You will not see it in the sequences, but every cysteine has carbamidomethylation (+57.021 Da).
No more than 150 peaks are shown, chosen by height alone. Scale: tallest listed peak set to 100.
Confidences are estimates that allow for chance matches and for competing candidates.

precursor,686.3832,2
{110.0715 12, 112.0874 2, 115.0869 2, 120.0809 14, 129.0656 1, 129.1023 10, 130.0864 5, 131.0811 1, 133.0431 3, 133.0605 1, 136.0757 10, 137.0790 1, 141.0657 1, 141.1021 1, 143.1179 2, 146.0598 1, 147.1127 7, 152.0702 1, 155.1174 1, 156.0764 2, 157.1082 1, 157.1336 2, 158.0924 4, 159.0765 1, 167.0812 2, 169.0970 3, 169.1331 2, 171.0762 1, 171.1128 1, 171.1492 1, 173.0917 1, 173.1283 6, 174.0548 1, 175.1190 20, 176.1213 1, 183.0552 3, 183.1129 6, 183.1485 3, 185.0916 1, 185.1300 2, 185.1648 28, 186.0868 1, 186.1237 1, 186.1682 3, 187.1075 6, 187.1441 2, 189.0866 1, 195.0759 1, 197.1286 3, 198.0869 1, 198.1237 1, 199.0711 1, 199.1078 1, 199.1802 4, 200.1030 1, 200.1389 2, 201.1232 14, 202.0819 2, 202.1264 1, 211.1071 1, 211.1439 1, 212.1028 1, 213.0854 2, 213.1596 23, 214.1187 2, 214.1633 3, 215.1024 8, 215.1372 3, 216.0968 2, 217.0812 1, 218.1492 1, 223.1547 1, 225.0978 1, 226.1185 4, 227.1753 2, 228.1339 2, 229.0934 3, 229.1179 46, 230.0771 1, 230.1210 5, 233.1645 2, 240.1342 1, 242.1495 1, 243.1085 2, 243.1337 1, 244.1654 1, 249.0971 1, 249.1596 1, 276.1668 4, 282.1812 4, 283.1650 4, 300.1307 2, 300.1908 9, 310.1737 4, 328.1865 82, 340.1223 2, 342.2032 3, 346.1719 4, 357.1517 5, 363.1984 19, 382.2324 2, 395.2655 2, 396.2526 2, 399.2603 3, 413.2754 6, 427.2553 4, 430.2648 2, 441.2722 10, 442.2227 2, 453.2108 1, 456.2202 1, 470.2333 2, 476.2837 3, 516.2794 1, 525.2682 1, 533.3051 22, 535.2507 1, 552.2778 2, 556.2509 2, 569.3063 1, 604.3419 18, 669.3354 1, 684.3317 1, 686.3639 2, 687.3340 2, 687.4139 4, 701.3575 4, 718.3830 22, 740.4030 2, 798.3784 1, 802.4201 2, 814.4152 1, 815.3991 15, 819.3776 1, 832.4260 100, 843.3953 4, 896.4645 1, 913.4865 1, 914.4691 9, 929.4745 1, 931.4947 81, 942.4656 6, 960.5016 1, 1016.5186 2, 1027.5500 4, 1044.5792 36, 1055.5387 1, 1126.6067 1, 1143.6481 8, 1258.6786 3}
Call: LDVLVNNAGISTR (confident)
Modified residues: none | Calculated monoisotopic mass: 1370.7518 Da | Precursor mass error: +0.1 ppm | Bond coverage: 12 of 12 | Measured neutral mass: 1370.752 Da | Order taken from the database: none
Identified fragments: 112.0874 immonium R-NH3, 129.0656 internal AG, 143.1179 internal GI-CO, 157.1082 y(1)-H2O+, 158.0924 y(1)-NH3+, 171.0762 internal ST-H2O, 171.1128 internal GI, 175.1190 y(1)+, 176.1213 y(1)+ 13C, 185.1648 internal VL-CO, 186.0868 internal NA, 186.1237 internal VN-CO, 186.1682 internal VL-CO 13C, 187.1075 internal DV-CO, 189.0866 internal ST, 201.1232 a(2)+, 202.1264 a(2)+ 13C, 211.1071 b(2)-H2O+, 213.1596 internal VL, 214.1187 internal VN, 214.1633 internal VL 13C, 215.1024 internal DV, 229.0934 internal NN, 229.1179 b(2)+, 230.1210 b(2)+ 13C, 242.1495 internal AGI, 243.1085 internal NAG, 276.1668 y(2)+, 300.1307 internal NNA, 300.1908 a(3)+, 310.1737 b(3)-H2O+, 328.1865 b(3)+, 346.1719 y(3)-NH3+, 357.1517 internal NNAG, 363.1984 y(3)+, 413.2754 a(4)+, 427.2553 internal DVLV, 441.2722 b(4)+, 476.2837 y(4)+, 516.2794 y(5)-NH3+, 533.3051 y(5)+, 604.3419 y(6)+, 701.3575 y(7)-NH3+, 718.3830 y(7)+, 814.4152 y(8)-H2O+, 815.3991 y(8)-NH3+, 832.4260 y(8)+, 913.4865 y(9)-H2O+, 914.4691 y(9)-NH3+, 931.4947 y(9)+, 1027.5500 y(10)-NH3+, 1044.5792 y(10)+, 1143.6481 y(11)+, 1258.6786 y(12)+

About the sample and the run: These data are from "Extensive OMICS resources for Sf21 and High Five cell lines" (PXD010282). Organisms in this study: Spodoptera frugiperda and Trichoplusia ni. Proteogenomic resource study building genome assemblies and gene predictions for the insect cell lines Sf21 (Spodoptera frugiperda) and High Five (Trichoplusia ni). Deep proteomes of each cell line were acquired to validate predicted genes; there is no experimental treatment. Sample conditions: strain: Sf21; material: cells; extract: tryptic peptides, high pH reversed-phase prefractionated; method: MaxQuant Andromeda peak list, HCD FTMS. For digestion, trypsin was used. Multiply charged fragments may be listed at their singly charged m/z, since the data were charge-deconvoluted.